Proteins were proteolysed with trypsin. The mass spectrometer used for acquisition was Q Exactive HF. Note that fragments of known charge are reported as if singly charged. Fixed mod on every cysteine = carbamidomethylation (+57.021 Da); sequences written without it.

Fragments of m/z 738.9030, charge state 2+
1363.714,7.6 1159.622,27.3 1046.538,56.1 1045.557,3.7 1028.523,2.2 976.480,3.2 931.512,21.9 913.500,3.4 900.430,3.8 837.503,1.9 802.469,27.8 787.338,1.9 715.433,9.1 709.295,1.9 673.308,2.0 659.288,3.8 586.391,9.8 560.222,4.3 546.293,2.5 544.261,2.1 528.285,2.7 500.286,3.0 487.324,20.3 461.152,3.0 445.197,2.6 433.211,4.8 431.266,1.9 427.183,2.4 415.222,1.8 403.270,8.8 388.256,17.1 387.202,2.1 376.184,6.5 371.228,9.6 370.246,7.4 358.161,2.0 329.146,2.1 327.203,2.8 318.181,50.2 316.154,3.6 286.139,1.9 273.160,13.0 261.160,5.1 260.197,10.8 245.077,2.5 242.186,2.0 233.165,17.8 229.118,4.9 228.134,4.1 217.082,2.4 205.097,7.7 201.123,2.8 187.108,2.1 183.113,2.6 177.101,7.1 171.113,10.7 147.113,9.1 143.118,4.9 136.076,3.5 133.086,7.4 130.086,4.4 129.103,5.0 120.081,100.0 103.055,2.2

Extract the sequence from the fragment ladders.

At charge 2+, a precursor m/z of 738.9030 gives a neutral mass of 1475.791 Da.

The y ladder begins at 19.018 (water plus a proton) and is read from the C-terminus:
y1 147.113: +128.095 = K
y2 260.197: +113.084 = L/I
y3 388.256: +128.059 = Q
y4 487.324: +99.068 = V
y5 586.391: +99.067 = V
y6 715.433: +129.042 = E
y7 802.469: +87.036 = S
y8 931.512: +129.043 = E
y9 1046.538: +115.026 = possibly D
y10 1159.622: +113.084 = L/I
y12 1363.714: +204.092 = a mass that would fit F + G
Mass difference, last y ion to MH+: 113.08 = L/I

Reading the b ions from the N-terminus, with a proton (1.007) as the start:
b2 171.113: +170.106 = a mass that would fit A + V, or G + L/I
b3 318.181: +147.068 = F
b4 431.266: +113.085 = L/I
b5 546.293: +115.027 = possibly D

From b 171.113, y 1363.714 and the neutral mass: 57.02 = G

Combined: LGFL<gap 115.027>ESEVVQLK. These steps give only the mass of each gap. Leu and Ile weigh the same, so both are written L.

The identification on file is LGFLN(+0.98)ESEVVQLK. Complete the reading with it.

Gap 115.027 -> N(+0.98) (115.027)
Calculated mass 1475.787 Da; observed 1475.791 Da.

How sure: 0.99
Peak labels:
imm F 120.081
y1-H2O 129.103
y1-NH3 130.086
a2 143.118
y1 147.113
b2 171.113
internal GF-CO 177.101
internal LN(+0.98)-CO 201.123
internal GF 205.097
internal ES 217.082
internal VQ 228.134
internal LN(+0.98) 229.118
internal FL-CO 233.165
y2-H2O 242.186
internal N(+0.98)E 245.077
y2 260.197
internal FL 261.160
b3 318.181
internal VVQ 327.203
internal LN(+0.98)E 358.161
y3-H2O 370.246
y3-NH3 371.228
internal FLN(+0.98) 376.184
y3 388.256
a4 403.270
internal SEVV 415.222
b4 431.266
internal GFLN(+0.98) 433.211
internal LN(+0.98)ES 445.197
internal N(+0.98)ESE 461.152
y4 487.324
b5-H2O 528.285
b5 546.293
y5 586.391
y6 715.433
y7 802.469
y8-H2O 913.500
y8 931.512
y9-H2O 1028.523
y9 1046.538
y10 1159.622
y12 1363.714